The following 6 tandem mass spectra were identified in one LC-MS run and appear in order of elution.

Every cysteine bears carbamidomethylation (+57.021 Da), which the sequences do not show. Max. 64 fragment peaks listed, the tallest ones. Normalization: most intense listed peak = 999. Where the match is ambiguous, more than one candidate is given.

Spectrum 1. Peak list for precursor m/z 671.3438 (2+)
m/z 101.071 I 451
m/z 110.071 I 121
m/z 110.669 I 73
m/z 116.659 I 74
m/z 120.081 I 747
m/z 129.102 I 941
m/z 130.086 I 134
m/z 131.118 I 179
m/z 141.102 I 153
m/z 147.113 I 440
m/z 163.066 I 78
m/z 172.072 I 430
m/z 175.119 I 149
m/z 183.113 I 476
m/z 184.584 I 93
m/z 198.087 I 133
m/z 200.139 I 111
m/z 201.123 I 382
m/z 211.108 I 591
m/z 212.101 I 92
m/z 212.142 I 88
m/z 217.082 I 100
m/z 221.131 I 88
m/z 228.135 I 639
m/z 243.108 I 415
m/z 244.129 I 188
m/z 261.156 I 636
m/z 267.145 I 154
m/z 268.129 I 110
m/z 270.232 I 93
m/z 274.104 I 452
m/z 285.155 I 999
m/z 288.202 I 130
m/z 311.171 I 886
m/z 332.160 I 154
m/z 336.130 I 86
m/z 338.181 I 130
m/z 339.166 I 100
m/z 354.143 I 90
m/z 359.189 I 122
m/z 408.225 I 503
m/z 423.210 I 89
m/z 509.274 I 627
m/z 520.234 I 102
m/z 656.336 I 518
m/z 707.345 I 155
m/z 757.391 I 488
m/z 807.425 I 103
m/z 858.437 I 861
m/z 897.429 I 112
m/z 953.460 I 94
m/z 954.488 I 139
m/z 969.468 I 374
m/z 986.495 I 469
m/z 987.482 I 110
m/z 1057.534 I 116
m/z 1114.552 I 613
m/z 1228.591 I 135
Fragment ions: [(147.113, "y1 +K"), (261.156, "y2 +N"), (408.225, "y3 +F"), (509.274, "y4 +T"), (656.336, "y5 +F"), (757.391, "y6 +T"), (858.437, "y7 +T"), (986.495, "y8 +Q"), (1057.534, "y9 +A"), (1114.552, "y10 +G"), (1228.591, "y11 +N"), (228.135, "b2 +IN"), (285.155, "b3 +G"), (129.102, "y1-H2O"), (130.086, "y1-NH3"), (244.129, "y2-NH3"), (969.468, "y8-NH3"), (211.108, "b2-NH3"), (267.145, "b3-H2O"), (268.129, "b3-NH3"), (338.181, "b4-H2O"), (339.166, "b4-NH3"), (200.139, "a2"), (172.072, "int(NG)"), (243.108, "int(NGA)"), (101.071, "imm(Q)"), (120.081, "imm(F)")]
What it could be:
  INGAQTTFTFNK - firm

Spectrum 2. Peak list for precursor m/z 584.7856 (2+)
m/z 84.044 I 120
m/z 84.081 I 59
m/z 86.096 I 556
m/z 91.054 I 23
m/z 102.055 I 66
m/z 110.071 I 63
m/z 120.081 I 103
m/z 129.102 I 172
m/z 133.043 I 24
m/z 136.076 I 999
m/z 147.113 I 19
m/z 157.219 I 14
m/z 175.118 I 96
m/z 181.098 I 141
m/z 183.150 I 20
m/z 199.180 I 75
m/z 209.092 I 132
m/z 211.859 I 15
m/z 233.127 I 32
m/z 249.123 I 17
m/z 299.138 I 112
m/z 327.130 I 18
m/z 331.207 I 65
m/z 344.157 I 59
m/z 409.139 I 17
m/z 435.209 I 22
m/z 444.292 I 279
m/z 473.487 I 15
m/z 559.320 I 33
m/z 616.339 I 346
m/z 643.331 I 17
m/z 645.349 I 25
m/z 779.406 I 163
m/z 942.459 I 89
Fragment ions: [(175.118, "y1 +R"), (331.207, "y3 +GV"), (444.292, "y4 +I"), (559.320, "y5 +D"), (616.339, "y6 +G"), (779.406, "y7 +Y"), (942.459, "y8 +Y"), (209.092, "b2-H2O"), (102.055, "a1"), (84.044, "imm(E-H2O)"), (86.096, "imm(L/I)"), (136.076, "imm(Y)")]
What it could be:
  EPYYGDIGVR - firm

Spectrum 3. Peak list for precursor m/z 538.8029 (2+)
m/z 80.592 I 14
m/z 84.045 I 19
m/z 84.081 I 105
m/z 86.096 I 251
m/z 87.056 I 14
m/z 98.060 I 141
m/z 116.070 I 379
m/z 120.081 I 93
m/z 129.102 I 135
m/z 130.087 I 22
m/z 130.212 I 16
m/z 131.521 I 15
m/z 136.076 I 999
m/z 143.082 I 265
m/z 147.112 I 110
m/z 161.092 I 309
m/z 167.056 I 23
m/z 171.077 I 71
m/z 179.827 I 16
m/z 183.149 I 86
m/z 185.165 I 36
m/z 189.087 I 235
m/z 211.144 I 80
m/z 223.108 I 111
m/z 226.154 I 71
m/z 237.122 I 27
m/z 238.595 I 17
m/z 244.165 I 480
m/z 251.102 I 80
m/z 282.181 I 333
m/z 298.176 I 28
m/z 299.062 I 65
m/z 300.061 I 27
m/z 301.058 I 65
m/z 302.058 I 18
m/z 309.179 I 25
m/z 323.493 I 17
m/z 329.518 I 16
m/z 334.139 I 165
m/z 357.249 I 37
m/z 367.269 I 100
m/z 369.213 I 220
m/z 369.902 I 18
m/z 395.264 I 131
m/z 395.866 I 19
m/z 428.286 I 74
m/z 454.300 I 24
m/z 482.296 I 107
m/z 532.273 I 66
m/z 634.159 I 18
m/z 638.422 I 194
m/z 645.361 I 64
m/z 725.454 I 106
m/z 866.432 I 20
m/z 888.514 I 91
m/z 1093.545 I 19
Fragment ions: [(147.112, "y1 +K"), (244.165, "y2 +P"), (357.249, "y3 +I"), (428.286, "y4 +A"), (638.422, "y6 +PI"), (725.454, "y7 +S"), (888.514, "y8 +Y"), (189.087, "b2 +ST"), (129.102, "y1-H2O"), (130.087, "y1-NH3"), (226.154, "y2-H2O"), (171.077, "b2-H2O"), (334.139, "b3-H2O"), (161.092, "a2"), (183.149, "int(PI-CO)"), (211.144, "int(PI)"), (223.108, "int(YS-CO)"), (251.102, "int(YS)"), (282.181, "int(PIA)"), (298.176, "int(SPI)"), (369.213, "int(SPIA)"), (395.264, "int(PIAI)"), (84.081, "imm(K-NH3)"), (86.096, "imm(L/I)"), (136.076, "imm(Y)")]
What it could be:
  STYSPIAIPK - firm

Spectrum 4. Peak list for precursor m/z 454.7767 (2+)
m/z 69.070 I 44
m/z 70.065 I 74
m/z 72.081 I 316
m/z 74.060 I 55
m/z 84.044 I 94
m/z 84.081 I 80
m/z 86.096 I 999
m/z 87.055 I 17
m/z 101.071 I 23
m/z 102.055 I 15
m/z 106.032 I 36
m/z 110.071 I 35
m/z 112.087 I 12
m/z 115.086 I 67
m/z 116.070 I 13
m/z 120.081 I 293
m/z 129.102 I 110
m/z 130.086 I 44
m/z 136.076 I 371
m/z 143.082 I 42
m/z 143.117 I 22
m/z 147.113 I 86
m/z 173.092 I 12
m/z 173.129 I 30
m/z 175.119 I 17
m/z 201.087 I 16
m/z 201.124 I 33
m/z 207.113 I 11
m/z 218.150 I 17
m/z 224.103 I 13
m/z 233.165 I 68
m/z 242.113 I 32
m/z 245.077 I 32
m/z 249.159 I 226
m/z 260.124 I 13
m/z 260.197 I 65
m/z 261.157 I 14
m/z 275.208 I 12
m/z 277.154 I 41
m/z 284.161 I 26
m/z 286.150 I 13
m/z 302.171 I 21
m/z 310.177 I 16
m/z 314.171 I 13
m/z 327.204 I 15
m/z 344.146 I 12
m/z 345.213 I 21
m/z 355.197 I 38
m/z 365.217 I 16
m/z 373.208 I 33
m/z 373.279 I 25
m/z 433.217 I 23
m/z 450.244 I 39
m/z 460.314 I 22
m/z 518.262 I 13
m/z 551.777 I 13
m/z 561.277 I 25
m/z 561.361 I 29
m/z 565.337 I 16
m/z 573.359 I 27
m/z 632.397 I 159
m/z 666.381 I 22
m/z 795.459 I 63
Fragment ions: [(147.113, "y1 +K"), (260.197, "y2 +L"), (373.279, "y3 +L"), (460.314, "y4 +S"), (561.361, "y5 +T"), (632.397, "y6 +A"), (795.459, "y7 +Y"), (277.154, "b2 +IY"), (129.102, "y1-H2O"), (130.086, "y1-NH3"), (518.262, "b5-H2O"), (249.159, "a2"), (173.092, "int(AT)"), (173.129, "int(SL-CO)"), (201.124, "int(SL)"), (242.113, "int(ATS-H2O)"), (260.124, "int(ATS)"), (284.161, "int(TSL-H2O)"), (302.171, "int(TSL)"), (373.208, "int(ATSL)"), (74.060, "imm(T)"), (84.081, "imm(K-NH3)"), (86.096, "imm(L/I)"), (136.076, "imm(Y)")]
What it could be:
  IYATSLLK - firm

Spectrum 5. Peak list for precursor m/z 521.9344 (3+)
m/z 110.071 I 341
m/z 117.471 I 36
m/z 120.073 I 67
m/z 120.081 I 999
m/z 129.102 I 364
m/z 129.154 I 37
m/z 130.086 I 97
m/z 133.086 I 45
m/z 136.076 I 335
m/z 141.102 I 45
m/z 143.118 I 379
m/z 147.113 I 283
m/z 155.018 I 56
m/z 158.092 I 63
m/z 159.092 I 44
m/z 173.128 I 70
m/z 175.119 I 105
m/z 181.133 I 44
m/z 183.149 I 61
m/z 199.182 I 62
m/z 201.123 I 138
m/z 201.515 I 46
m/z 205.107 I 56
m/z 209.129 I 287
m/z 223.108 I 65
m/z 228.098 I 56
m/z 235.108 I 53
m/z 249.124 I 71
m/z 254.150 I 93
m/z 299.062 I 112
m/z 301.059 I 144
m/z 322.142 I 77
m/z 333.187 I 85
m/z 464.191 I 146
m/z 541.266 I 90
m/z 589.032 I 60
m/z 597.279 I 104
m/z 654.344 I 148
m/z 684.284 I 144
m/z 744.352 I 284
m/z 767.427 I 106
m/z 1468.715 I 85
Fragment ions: [(147.113, "y1 +K"), (684.284, "y6"), (541.266, "b5"), (654.344, "b6 +I"), (767.427, "b7 +L"), (129.102, "y1-H2O"), (130.086, "y1-NH3"), (136.076, "imm(Y)")]
What it could be:
  KGEPEILLSYDGDK - good

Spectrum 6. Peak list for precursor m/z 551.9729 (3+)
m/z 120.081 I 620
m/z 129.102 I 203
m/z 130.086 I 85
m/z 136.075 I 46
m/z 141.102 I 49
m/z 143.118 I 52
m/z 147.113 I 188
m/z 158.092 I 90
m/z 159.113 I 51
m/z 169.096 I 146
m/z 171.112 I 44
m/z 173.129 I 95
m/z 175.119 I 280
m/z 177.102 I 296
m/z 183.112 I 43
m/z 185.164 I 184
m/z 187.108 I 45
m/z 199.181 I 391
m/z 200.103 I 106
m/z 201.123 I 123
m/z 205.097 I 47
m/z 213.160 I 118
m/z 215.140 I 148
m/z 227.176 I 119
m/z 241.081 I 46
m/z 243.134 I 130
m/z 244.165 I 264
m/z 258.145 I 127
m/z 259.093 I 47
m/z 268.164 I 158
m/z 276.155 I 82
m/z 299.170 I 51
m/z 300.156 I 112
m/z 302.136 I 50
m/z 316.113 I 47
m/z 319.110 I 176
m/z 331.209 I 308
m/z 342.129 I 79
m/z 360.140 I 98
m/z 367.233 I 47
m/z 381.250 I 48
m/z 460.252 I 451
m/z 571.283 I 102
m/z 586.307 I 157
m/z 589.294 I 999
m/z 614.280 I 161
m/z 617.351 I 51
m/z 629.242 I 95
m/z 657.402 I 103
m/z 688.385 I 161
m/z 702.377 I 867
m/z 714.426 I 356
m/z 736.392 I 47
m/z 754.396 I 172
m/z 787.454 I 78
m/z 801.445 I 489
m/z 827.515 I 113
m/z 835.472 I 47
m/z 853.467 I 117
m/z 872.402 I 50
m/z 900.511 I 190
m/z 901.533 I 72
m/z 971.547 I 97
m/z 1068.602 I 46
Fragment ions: [(175.119, "y1 +R"), (331.209, "y3 +GV"), (460.252, "y4 +E"), (589.294, "y5 +E"), (702.377, "y6 +L"), (801.445, "y7 +V"), (900.511, "y8 +V"), (971.547, "y9 +A"), (1068.602, "y10 +P"), (227.176, "b2 +LI"), (586.307, "b5 +EET"), (754.396, "b7 +PA"), (853.467, "b8 +V"), (158.092, "y1-NH3"), (571.283, "y5-H2O"), (736.392, "b7-H2O"), (199.181, "a2"), (141.102, "int(PA-CO)"), (143.118, "int(AV-CO)"), (169.096, "int(PA)"), (171.112, "int(AV)"), (185.164, "int(VL-CO)"), (213.160, "int(VL)"), (215.140, "int(IE-CO)"), (241.081, "int(EE-H2O)"), (243.134, "int(IE)"), (259.093, "int(EE)"), (268.164, "int(PAV)"), (316.113, "int(EEG)"), (342.129, "int(EET-H2O)"), (360.140, "int(EET)"), (367.233, "int(PAVV)")]
What it could be:
  LIEETPAVVLEEGVR - firm

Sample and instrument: The study profiles the whole proteomes of 7 Helicobacter pylori strains by LC-MS/MS. It searches the data against a non-redundant tryptic peptide database built from 52 sequenced H. pylori genomes, so that strains without a sequenced genome can also be analysed. Strains are clustered by proteome profile and compared with genome-based clustering, and phosphorylation sites are identified. Sample conditions: organism: Helicobacter pylori. The protein sample was treated with trypsin for digestion.